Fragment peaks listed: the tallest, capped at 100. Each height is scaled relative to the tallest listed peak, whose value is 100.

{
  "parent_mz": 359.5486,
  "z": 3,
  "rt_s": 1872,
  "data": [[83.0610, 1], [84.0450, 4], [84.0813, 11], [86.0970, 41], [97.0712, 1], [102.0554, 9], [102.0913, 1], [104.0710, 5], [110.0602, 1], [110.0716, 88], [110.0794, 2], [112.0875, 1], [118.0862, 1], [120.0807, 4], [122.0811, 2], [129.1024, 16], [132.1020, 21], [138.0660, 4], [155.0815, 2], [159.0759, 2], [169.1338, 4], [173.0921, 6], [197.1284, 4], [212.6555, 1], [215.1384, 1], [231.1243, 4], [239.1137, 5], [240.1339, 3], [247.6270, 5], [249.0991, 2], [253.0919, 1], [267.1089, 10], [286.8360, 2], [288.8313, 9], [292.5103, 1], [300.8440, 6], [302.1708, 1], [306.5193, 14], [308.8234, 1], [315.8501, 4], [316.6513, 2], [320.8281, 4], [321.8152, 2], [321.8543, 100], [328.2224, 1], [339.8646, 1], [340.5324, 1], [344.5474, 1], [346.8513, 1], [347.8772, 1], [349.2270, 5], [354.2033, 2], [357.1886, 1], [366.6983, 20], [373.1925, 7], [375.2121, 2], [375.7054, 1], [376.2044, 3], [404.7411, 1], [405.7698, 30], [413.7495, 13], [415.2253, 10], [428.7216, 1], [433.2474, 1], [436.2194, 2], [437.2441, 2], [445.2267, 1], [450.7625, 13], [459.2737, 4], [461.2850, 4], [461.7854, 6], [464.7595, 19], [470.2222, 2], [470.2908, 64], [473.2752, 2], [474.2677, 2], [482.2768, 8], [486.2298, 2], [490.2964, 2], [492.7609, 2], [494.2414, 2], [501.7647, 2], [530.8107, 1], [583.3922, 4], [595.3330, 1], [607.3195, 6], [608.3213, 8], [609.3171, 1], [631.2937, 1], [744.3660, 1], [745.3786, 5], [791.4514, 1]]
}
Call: not identified
Measured neutral mass: 1075.624 Da

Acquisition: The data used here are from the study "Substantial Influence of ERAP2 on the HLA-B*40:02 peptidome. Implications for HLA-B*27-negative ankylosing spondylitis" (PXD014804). The sample comes from Homo sapiens. Conditions of this sample: strain: HMy2.C1R transfected with HLA-B*40:02; material: B lymphoblastoid cells; extract: HLA class I-bound peptides (W6/32 immunoaffinity, acid elution). Prep note: protease digestion skipped. The instrument in this experiment was Q Exactive; ions were fragmented by HCD.